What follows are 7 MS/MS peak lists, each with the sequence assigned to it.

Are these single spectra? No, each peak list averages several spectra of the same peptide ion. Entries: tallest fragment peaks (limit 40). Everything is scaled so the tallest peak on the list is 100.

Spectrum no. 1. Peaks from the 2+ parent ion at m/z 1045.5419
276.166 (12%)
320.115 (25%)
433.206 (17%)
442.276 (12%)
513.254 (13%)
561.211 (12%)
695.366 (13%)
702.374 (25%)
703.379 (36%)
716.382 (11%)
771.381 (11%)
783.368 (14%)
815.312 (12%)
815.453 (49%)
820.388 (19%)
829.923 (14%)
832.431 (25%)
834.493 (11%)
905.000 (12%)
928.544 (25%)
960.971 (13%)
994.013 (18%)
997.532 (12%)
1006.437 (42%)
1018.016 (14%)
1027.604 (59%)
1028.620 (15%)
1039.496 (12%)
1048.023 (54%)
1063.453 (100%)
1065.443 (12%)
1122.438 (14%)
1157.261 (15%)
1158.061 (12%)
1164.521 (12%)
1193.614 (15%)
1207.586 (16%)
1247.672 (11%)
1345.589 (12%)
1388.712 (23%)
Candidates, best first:
#1 GFDIIGVLLVGGEGSDADVTR: probable, 90%
Elemental formula: C91H148N24O32
Explained peaks:
276.17 → y2
320.12 → b3
433.21 → b4
702.37 → b7
815.45 → b8
820.39 → y8
928.54 → b9
1006.44 → y10
1027.60 → b10
1028.62 → b10+i
1063.45 → y11
1388.71 → y14

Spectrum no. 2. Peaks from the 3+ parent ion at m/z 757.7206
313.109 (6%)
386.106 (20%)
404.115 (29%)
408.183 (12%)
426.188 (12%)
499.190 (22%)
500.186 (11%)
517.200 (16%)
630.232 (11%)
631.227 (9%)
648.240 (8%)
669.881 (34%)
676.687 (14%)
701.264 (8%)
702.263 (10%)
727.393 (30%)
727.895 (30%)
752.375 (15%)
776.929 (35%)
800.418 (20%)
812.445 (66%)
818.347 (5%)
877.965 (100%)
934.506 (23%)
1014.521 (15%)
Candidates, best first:
#1 ENC[Carbamidomethyl]IMAVDPVTLKPTQEIGR: probable, 90%
Elemental formula: C96H163N27O32S2
Explained peaks:
386.11 → b3-18
404.12 → b3
499.19 → b4-18
500.19 → b4-18+i
517.20 → b4
630.23 → b5-18
631.23 → b5-18+i
648.24 → b5
669.88 → y12^2
676.69 → y18^3
701.26 → b6-18
727.39 → y13^2
727.90 → y13^2+i
776.93 → y14^2
800.42 → y7
812.45 → y15^2
818.35 → b7
877.97 → y16^2
934.51 → y17^2
1014.52 → y18^2

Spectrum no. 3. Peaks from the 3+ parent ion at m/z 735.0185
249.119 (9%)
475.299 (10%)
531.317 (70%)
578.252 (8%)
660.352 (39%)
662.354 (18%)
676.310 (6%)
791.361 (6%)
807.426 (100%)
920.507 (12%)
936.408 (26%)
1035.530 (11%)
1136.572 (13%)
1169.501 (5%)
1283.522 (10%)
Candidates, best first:
#1 GATFAEVMEMTDIFEGSVIR: probable, 90%
Elemental formula: C96H151N23O32S2
Explained peaks:
249.12 → int. TF
531.32 → y5
660.35 → y6
676.31 → b7
807.43 → y7
920.51 → y8
936.41 → b9
1035.53 → y9
1136.57 → y10
1283.52 → b12

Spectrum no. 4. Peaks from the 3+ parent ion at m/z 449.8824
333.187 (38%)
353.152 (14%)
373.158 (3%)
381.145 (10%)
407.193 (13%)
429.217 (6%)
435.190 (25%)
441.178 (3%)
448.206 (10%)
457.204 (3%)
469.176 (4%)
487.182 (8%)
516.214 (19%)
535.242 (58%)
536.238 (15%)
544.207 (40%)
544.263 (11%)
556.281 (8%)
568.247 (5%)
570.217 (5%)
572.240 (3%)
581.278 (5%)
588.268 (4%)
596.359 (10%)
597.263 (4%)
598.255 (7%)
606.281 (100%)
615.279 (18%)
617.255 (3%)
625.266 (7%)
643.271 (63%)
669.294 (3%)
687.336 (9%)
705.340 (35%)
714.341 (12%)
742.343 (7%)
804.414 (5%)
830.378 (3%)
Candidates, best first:
#1 GEGHYVVASDWK: secure, 99%
Elemental formula: C61H86N16O19
Explained peaks:
333.19 → y2
353.15 → a4
381.15 → b4
407.19 → b8^2
448.21 → y3
457.20 → int. GHYV
487.18 → int. EGHY
516.21 → a5
535.24 → y4
536.24 → y4+i
544.21 → b5
544.26 → y9-17^2
581.28 → y10^2
588.27 → y5-18
606.28 → y5
615.28 → a6
625.27 → b6-18
643.27 → b6
687.34 → y6-18
705.34 → y6
714.34 → a7
742.34 → b7
804.41 → y7

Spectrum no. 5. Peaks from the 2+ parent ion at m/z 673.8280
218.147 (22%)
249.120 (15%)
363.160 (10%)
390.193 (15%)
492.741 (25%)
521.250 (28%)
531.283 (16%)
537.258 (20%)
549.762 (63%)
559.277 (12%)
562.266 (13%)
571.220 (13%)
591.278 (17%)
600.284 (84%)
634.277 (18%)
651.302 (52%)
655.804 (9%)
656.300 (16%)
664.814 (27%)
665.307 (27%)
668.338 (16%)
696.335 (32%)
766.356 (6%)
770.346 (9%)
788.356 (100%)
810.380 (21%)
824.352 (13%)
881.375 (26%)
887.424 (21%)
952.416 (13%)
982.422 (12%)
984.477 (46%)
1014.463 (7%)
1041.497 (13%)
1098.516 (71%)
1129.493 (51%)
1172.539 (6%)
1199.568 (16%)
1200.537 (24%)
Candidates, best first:
#1 FTGGPVHNFGDAK: secure, 99%
Elemental formula: C61H87N17O18
Explained peaks:
218.15 → y2
249.12 → b2
363.16 → b4
390.19 → y4
492.74 → y9^2
521.25 → y10^2
531.28 → a6
537.26 → y5
549.76 → y11^2
559.28 → b6
591.28 → y12-18^2
600.28 → y12^2
634.28 → y6-17
651.30 → y6
664.81 → prec-18^2
665.31 → prec-17^2
668.34 → a7
696.34 → b7
770.35 → y7-18
788.36 → y7
810.38 → b8
887.42 → y8
984.48 → y9
1014.46 → b10
1041.50 → y10
1098.52 → y11
1129.49 → b11
1172.54 → a12
1199.57 → y12
1200.54 → b12

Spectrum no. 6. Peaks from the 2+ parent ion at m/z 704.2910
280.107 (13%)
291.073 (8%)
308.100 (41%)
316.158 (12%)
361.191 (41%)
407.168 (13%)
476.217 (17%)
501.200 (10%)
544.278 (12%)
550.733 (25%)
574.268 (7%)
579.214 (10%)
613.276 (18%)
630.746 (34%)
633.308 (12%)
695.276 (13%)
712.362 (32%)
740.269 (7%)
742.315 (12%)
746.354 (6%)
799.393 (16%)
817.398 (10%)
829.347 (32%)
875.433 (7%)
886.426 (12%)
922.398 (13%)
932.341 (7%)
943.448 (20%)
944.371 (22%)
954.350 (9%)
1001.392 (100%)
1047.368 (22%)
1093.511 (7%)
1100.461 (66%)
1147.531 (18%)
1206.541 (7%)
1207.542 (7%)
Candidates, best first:
#1 FC[Carbamidomethyl]VGDSEHDWR: secure, 99%
Elemental formula: C60H82N18O20S
Explained peaks:
280.11 → a2
308.10 → b2
361.19 → y2
407.17 → b3
476.22 → y3
501.20 → y8^2
550.73 → y9^2
579.21 → b5
613.28 → y4
630.75 → y10^2
695.28 → prec-18^2
742.32 → y5
829.35 → y6
932.34 → b8
944.37 → y7
1001.39 → y8
1047.37 → b9
1100.46 → y9

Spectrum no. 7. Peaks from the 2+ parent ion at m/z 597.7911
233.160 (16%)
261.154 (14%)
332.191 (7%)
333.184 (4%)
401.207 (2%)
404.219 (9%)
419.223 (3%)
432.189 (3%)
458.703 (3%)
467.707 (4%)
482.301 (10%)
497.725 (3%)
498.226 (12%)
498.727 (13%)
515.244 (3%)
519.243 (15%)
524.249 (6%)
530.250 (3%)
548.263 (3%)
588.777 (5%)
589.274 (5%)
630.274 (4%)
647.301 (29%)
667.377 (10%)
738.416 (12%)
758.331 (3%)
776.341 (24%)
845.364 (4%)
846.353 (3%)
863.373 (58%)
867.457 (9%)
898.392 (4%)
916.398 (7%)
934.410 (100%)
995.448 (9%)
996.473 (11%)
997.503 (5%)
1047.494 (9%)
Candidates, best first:
#1 FLASEQDASAR: secure, 99%
Elemental formula: C50H79N15O19
Explained peaks:
233.16 → a2
261.15 → b2
332.19 → b3
333.18 → y3
404.22 → y4
419.22 → b4
432.19 → y8^2
458.70 → y9-18^2
467.71 → y9^2
515.24 → y10-18^2
519.24 → y5
524.25 → y10^2
530.25 → b5-18
548.26 → b5
588.78 → prec-18^2
589.27 → prec-17^2
630.27 → y6-17
647.30 → y6
758.33 → y7-18
776.34 → y7
846.35 → y8-17
863.37 → y8
916.40 → y9-18
934.41 → y9
1047.49 → y10

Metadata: Biological source: Zea mays. Peptides were fragmented with CID.